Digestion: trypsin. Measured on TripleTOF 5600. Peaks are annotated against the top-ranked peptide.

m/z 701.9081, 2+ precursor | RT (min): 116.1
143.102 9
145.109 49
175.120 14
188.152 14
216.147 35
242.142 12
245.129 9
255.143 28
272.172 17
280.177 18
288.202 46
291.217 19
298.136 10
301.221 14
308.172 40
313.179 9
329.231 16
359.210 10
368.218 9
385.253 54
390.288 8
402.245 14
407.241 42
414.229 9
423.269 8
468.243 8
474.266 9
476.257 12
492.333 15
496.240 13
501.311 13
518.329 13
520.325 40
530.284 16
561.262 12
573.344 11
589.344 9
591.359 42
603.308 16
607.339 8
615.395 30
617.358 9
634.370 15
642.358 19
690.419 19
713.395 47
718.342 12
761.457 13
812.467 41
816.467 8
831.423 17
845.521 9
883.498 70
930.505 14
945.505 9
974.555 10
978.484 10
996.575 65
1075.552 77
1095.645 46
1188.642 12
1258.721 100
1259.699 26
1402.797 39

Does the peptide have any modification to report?
Yes, the peptide carries an iTRAQ 4-plex tag on the N-terminus.

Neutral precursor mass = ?
Neutral mass = 2 × (m/z − 1.00728) = 1401.802 Da.

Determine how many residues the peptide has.
The peptide is 12 residues long.

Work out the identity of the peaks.
tag ion = 145.11 | y1+ = 175.12 | y2-NH3+ = 255.14 | y2+ = 272.17 | a1+ = 280.18 | b1+ = 308.17 | y3+ = 385.25 | b2+ = 407.24 | a3+ = 492.33 | b3+ = 520.33 | b4-H2O+ = 573.34 | b4+ = 591.36 | y6+ = 642.36 | b5+ = 690.42 | y7+ = 713.40 | b6+ = 761.46 | y8+ = 812.47 | y9+ = 883.50 | y10+ = 996.58 | y11+ = 1095.65

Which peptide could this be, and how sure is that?
[+144.1021]-YVLAVAAADLPR - confident, 99%

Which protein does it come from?
Phosphoribosylformylglycinamidine synthase (purL, A0A2W1KFP2), residues 550 to 561.

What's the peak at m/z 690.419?
It is b5+ at m/z 690.419: the first 5 residues (YVLAV), charge 1+.